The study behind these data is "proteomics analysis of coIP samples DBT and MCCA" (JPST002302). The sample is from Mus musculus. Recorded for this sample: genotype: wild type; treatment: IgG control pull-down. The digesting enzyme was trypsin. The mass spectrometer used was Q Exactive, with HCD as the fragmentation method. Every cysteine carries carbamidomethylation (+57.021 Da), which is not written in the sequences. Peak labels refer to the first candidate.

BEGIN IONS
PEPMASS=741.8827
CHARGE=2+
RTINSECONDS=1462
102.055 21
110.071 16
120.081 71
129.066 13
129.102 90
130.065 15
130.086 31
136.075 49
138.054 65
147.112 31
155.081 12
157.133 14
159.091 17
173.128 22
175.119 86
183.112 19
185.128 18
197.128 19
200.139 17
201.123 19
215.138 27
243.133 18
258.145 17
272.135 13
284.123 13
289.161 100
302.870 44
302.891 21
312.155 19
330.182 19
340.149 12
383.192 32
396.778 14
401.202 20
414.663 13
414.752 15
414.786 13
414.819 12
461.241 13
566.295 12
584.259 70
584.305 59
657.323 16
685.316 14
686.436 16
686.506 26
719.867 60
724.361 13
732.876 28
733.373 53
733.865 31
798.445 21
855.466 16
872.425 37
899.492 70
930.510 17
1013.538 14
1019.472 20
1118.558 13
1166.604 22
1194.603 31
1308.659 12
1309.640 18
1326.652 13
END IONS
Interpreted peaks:
m/z 289.161: y2
m/z 175.119: y1
m/z 120.081: imm F
m/z 899.492: y8
m/z 733.373: precursor-NH3^2
m/z 1194.603: b11
m/z 732.876: precursor-H2O^2
m/z 1166.604: a11
m/z 173.128: a2
m/z 798.445: y7
m/z 102.055: imm E
m/z 1019.472: y9-NH3
m/z 183.112: b2-H2O
m/z 330.182: b3-H2O
m/z 201.123: b2
m/z 657.323: a6
m/z 685.316: b6
m/z 272.135: y2-NH3
Sequence: VTFVDTPGIIENR plus a sodium ion in place of a proton (+21.982 Da), site not determined
Match confidence: toss-up, 40%
Close rivals: none